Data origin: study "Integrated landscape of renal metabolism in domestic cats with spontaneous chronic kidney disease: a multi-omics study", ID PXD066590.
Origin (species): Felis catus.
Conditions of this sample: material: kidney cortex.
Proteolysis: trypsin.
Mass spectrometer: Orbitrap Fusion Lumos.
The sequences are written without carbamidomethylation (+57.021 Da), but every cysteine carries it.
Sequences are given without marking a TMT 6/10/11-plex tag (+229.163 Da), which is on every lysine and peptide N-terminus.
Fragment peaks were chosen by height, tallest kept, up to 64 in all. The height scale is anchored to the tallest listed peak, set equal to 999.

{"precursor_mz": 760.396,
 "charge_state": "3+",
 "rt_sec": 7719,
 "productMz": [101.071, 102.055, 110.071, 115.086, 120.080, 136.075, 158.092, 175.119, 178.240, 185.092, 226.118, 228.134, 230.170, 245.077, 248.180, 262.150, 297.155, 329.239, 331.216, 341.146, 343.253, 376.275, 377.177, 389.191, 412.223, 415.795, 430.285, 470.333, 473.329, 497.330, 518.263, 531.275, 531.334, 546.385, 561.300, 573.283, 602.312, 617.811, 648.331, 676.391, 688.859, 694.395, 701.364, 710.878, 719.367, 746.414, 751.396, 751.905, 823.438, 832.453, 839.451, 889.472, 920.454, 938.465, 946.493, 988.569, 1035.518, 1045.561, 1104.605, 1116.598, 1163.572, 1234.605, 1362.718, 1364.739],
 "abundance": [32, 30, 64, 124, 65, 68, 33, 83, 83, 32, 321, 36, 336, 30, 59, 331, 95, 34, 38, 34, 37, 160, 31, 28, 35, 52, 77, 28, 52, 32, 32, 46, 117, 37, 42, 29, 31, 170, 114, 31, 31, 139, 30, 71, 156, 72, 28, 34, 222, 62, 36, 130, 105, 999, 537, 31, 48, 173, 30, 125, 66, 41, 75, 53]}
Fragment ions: 175.119: y1, 262.150: y2, 377.177: y3, 561.300: y5, 648.331: y6, 719.367: y7, 832.453: y8, 889.472: y9, 946.493: y10, 1045.561: y11, 1116.598: y12, 331.216: b1, 430.285: b2, 531.334: b3, 694.395: b4, 823.438: b5, 938.465: b6, 1035.518: b7, 1163.572: b8, 1234.605: b9, 158.092: y1-NH3, 676.391: b4-H2O, 920.454: b6-H2O, 226.118: internal PQ, 228.134: internal AVG, 245.077: internal ED, 297.155: internal PQA, 341.146: internal DPQ, 101.071: imm. Q, 102.055: imm. E, 136.075: imm. Y, 230.170: whole tag
Candidates:
  TVTYEDPQAVGGLASALDSR, 99%
Elemental formula: C95[13C]4H160N25[15N]O35; Intensity explained: 73%; Backbone bonds with an ion: 18 of 19; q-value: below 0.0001; Protein's organism: Felis catus; Order taken from the database: A16-L17